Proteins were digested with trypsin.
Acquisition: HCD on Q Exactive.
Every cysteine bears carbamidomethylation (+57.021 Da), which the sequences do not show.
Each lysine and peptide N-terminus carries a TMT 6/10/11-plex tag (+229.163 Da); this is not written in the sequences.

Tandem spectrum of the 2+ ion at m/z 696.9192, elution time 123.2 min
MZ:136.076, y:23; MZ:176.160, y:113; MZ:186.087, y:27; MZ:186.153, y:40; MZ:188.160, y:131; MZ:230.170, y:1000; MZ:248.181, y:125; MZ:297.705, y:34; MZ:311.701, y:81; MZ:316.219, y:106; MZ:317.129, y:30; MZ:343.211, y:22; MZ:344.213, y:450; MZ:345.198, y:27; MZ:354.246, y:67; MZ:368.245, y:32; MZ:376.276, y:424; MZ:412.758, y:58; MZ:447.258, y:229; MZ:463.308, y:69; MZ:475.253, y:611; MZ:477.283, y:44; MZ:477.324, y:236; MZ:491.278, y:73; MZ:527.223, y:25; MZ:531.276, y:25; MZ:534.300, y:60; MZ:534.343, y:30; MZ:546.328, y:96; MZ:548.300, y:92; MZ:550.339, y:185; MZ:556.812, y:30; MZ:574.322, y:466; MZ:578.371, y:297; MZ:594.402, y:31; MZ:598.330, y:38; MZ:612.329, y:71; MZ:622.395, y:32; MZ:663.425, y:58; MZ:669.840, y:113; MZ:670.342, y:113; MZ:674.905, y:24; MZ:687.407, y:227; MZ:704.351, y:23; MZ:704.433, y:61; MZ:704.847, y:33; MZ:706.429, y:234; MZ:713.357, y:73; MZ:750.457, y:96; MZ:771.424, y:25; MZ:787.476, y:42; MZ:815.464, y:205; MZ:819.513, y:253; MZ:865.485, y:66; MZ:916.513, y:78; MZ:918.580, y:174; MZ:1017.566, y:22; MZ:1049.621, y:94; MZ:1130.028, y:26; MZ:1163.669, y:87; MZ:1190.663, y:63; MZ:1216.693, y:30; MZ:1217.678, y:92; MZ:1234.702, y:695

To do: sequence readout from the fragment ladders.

The precursor m/z of 696.9192 at charge 2+ translates to a neutral mass of 1391.824 Da.

y ions read from the C-terminal end; the starting point is water plus a proton (19.018):
y1 376.276: +357.258 = K(+229.16)
y2 477.324: +101.048 = T
y3 578.371: +101.047 = T
y4 706.429: +128.058 = Q
y5 819.513: +113.084 = L/I
y6 918.580: +99.067 = V
y7 1049.621: +131.041 = M
Last y ion to MH+: 343.21 = N with the terminal +229.16

b ions, from the N-terminus, starting at a proton (1.007):
b1 344.213: +343.206 = N with the terminal +229.16
b2 475.253: +131.040 = M
b3 574.322: +99.069 = V
b4 687.407: +113.085 = L/I
b5 815.464: +128.057 = Q
b6 916.513: +101.049 = T
b7 1017.566: +101.053 = T
MH+ - H2O - last b ion: 357.25 = K(+229.16)

The peptide in the match is NMVLQTTK, at 1391.821 Da by calculation. Note that the steps do not separate L from I.

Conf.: 99%
Peak identities:
230.170	whole tag
316.219	a1
344.213	b1
376.276	y1
447.258	a2
475.253	b2
477.324	y2
546.328	a3
574.322	b3
578.371	y3
687.407	b4
706.429	y4
815.464	b5
819.513	y5
916.513	b6
918.580	y6
1017.566	b7
1049.621	y7